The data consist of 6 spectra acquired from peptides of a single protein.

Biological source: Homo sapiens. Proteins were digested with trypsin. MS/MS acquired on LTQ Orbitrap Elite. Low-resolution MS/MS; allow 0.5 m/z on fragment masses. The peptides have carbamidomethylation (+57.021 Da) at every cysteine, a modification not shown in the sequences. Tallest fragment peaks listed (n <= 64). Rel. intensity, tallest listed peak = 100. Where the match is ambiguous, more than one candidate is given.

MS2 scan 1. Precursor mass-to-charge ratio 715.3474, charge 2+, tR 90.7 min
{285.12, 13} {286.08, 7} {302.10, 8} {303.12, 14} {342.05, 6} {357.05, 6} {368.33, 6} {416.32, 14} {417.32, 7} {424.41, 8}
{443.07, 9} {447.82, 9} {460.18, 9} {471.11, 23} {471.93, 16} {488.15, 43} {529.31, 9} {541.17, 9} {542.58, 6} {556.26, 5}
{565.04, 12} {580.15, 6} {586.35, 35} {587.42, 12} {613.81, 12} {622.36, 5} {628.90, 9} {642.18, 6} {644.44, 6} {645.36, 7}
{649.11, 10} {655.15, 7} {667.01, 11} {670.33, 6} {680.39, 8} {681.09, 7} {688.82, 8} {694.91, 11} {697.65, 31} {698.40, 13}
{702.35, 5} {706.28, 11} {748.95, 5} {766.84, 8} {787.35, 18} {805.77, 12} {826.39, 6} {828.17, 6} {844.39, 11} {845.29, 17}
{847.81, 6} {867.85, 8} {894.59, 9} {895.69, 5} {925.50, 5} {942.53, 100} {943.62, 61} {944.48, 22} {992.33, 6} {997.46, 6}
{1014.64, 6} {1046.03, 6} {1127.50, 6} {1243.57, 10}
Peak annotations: 942.53 y8+; 943.62 y8+ iso1; 488.15 b4+; 586.35 y5+; 303.12 y2+; 416.32 y3+; 285.12 y2-H2O+ or b2-NH3+; 565.04 y10++; 587.42 y5+ iso1; 706.28 parent-H2O++; 844.39 b7+; 1243.57 y11+; 460.18 a4+; 529.31 y4+; 302.10 b2+; 997.46 b9-NH3+; 342.05 b3-NH3+; 826.39 b7-H2O+; 1127.50 b10+; 622.36 y11++; 925.50 y8-NH3+
Call: WDGEPMQGLLQR
Assignment confidence: 99%
Runners-up: none close

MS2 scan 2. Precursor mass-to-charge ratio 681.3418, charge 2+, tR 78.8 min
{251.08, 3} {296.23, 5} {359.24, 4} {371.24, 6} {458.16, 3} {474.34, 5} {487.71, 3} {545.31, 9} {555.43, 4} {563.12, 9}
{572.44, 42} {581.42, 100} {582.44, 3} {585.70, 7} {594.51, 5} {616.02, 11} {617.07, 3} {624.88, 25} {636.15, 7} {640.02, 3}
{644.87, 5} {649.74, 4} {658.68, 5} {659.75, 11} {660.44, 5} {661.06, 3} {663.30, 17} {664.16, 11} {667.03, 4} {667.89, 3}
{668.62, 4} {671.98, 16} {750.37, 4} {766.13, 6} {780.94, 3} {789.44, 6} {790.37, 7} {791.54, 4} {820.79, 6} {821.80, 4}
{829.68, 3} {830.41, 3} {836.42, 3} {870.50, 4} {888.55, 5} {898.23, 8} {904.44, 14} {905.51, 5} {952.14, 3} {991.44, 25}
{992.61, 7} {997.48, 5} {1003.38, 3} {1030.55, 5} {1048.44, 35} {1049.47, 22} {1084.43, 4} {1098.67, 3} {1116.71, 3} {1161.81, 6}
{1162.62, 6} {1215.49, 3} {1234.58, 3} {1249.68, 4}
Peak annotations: 581.42 y11++; 572.44 y11-H2O++; 1048.44 y10+; 991.44 y9+; 624.88 y12++; 1049.47 y10+ iso1; 904.44 y8+; 616.02 y12-H2O++; 545.31 y5+; 992.61 y9+ iso1; 789.44 y7+; 371.24 b4+; 296.23 b3-H2O+; 905.51 y8+ iso1; 888.55 b9+; 474.34 y4+; 1030.55 y10-H2O+; 359.24 y3+; 1215.49 b12+; 1003.38 b10+
Call: LSLGSDDEADLVK
Assignment confidence: 99%
Runners-up: none close

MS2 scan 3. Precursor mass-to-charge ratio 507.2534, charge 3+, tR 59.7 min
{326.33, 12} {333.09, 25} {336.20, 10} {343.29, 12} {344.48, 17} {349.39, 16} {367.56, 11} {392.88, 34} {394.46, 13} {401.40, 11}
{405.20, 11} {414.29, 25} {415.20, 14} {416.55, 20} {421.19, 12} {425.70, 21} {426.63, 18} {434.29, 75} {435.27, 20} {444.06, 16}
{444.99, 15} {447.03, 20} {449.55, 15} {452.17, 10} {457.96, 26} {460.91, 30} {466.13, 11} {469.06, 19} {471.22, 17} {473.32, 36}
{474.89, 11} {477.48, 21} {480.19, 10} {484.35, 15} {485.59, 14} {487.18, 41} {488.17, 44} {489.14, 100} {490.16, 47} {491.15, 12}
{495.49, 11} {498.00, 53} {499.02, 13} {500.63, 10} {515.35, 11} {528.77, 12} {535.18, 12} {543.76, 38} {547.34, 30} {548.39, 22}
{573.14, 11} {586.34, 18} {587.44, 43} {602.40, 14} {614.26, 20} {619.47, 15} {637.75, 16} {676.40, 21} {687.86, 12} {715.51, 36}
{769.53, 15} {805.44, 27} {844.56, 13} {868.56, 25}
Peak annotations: 434.29 y4+; 587.44 b10++; 487.18 b8++; 543.76 b9++; 715.51 b6+; 473.32 b4+; 547.34 y5+; 805.44 y7+; 676.40 y6+; 435.27 y4+ iso1; 586.34 b5+
Call: KTNELEEELSAEK
Assignment confidence: 99%
Runners-up: none close

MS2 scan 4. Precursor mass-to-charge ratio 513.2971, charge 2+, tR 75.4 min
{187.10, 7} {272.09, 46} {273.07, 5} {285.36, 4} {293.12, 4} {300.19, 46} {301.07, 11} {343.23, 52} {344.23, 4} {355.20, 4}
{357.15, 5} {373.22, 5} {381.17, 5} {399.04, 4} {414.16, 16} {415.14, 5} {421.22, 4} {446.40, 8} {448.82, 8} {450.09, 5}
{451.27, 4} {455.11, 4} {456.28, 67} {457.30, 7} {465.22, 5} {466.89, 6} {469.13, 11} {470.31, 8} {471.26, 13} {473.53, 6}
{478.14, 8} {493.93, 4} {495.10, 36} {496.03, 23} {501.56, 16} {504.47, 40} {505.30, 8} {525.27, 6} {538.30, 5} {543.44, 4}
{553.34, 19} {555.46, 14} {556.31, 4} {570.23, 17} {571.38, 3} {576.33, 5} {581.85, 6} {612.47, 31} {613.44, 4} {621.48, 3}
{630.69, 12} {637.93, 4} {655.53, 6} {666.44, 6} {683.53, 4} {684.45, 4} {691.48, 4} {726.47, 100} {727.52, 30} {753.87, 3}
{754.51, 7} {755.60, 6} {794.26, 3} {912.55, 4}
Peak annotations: 726.47 y7+; 456.28 y4+; 343.23 y3+; 272.09 y2+; 300.19 b2+; 504.47 parent-H2O++; 612.47 y6+; 727.52 y7+ iso1; 553.34 b5-NH3+; 570.23 b5+; 414.16 b3+; 555.46 y5+; 471.26 b4+; 754.51 b7+; 457.30 y4+ iso1; 666.44 b6-NH3+; 415.14 b3+ iso1; 538.30 y5-NH3+; 912.55 y8+; 683.53 b6+; 556.31 y5+ iso1; 613.44 y6+ iso1; 571.38 b5+ iso1
Call: LWNGVIAPR
Assignment confidence: 99%
Runners-up: none close

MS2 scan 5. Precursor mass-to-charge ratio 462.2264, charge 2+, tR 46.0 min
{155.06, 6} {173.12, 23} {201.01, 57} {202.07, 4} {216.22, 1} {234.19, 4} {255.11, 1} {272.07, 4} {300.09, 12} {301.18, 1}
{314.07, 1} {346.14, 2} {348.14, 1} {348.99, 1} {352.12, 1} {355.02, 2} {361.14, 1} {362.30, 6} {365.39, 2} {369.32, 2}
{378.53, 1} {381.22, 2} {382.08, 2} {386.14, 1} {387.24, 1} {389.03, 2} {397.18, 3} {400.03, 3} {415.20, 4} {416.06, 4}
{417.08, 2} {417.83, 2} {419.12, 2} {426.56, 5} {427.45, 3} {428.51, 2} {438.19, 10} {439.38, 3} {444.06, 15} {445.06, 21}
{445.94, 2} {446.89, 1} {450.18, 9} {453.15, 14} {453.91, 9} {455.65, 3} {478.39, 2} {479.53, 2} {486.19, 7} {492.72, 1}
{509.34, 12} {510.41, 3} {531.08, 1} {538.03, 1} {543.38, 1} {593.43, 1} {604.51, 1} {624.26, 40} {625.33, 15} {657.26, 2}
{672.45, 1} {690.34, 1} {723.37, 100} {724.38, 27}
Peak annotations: 723.37 y7+; 201.01 b2+; 624.26 y6+; 724.38 y7+ iso1; 173.12 a2+; 625.33 y6+ iso1; 453.15 parent-H2O++; 300.09 b3+; 509.34 y5+; 438.19 y4+; 486.19 b5+; 362.30 y7++; 272.07 a3+; 415.20 b4+; 234.19 y2+; 510.41 y5+ iso1; 397.18 b4-H2O+; 439.38 y4+ iso1
Call: AEVDAGFSK
Assignment confidence: 99%
Runners-up: none close

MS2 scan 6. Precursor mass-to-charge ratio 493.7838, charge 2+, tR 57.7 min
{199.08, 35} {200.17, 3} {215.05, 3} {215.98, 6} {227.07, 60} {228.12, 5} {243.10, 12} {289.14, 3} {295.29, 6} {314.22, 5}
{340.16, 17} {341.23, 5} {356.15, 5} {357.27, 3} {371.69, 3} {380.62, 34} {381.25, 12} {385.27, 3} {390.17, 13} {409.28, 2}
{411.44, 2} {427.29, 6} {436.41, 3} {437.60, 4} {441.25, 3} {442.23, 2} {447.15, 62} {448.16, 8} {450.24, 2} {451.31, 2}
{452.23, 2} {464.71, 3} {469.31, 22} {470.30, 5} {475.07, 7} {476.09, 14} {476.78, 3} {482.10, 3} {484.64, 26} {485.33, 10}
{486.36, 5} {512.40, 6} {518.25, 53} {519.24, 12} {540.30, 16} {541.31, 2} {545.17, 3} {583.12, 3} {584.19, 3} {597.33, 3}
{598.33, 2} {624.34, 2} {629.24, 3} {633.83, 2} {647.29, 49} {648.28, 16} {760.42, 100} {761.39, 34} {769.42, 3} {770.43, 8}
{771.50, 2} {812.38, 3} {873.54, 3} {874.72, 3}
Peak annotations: 760.42 y7+; 447.15 y4+; 227.07 b2+; 518.25 y5+; 647.29 y6+; 199.08 a2+; 761.39 y7+ iso1; 380.62 y7++; 484.64 parent-H2O++; 469.31 b4+; 340.16 b3+; 540.30 b5+; 648.28 y6+ iso1; 390.17 y3+; 519.24 y5+ iso1; 448.16 y4+ iso1; 470.30 b4+ iso1; 289.14 y2+; 873.54 y8+; 597.33 b6+; 629.24 y6-H2O+; 441.25 a4+; 812.38 b8+; 541.31 b5+ iso1
Call: LLLEAGTNR
Assignment confidence: 99%
Runners-up: none close

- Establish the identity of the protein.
  Cortactin-binding protein 2 (CTTNBP2, Q8WZ74).